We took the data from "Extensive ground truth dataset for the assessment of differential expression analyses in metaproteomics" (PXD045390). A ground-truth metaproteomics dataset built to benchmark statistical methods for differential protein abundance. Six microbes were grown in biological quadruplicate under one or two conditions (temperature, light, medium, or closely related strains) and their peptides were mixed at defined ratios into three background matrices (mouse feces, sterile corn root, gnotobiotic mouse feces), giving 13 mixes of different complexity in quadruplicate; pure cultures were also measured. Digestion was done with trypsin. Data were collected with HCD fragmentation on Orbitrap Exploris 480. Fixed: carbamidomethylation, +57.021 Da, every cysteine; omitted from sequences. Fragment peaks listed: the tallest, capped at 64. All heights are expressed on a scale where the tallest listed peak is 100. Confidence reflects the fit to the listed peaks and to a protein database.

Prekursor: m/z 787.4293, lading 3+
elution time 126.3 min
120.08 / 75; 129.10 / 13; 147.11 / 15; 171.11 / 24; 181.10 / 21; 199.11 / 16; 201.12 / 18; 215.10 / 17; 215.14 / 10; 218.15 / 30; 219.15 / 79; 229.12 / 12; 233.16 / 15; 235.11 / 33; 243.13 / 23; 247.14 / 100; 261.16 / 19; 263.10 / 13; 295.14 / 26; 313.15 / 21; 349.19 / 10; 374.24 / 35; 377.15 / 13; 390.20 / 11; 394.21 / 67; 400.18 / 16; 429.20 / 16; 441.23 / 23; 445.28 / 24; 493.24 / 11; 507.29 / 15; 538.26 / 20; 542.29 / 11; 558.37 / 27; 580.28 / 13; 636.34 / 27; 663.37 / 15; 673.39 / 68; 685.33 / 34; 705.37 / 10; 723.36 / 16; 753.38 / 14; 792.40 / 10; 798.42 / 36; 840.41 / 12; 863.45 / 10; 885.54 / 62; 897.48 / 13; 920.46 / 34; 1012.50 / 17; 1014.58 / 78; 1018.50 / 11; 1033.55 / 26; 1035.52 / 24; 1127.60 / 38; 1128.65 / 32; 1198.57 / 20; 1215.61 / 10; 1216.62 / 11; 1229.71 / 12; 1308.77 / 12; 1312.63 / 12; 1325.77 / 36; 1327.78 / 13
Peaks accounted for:
* 247.14 = b2
* 219.15 = a2
* 1014.58 = y10
* 120.08 = immonium F
* 673.39 = y7
* 394.21 = b3
* 885.54 = y9
* 1325.77 = y13
* 374.24 = y4
* 218.15 = y2
* 558.37 = y6
* 636.34 = b5
* 295.14 = int. FF
* 171.11 = int. VA
* 445.28 = y5
* 1035.52 = b9
* 243.13 = int. LE
* 181.10 = int. PT-H2O
* 313.15 = int. PTN
* 261.16 = int. FL
* 201.12 = y2-NH3
* 199.11 = int. PT
* 723.36 = b6
* 400.18 = int. SPTN
* 147.11 = y1
* 507.29 = b4
* 233.16 = int. FL-CO
* 129.10 = y1-H2O
* 229.12 = int. EV
* 1018.50 = b9-NH3
* 390.20 = int. FLE
* 1216.62 = b11-H2O M+1
* 1215.61 = b11-H2O
* 215.14 = int. TL
* 705.37 = b6-H2O
Top hit: VFFLESPTNPTLEVIDIAGVAK [99%]
Modifications: none | Chemical formula: C110H174N24O33 | Monoisotopic mass: 2359.2675 Da | Observed mass: 2359.266 Da | Order not fixed by the main ion series: V1-F2, P7-N9, P10-L12, V14-I15, G19-V20
Probably co-isolated: DFNADDVIFSFER/2 at m/z 787.86, with b2 263.10, b3 377.15, y4 538.26, y5 685.33, y6 798.42, y7 897.48, y8 1012.50, y10 1198.57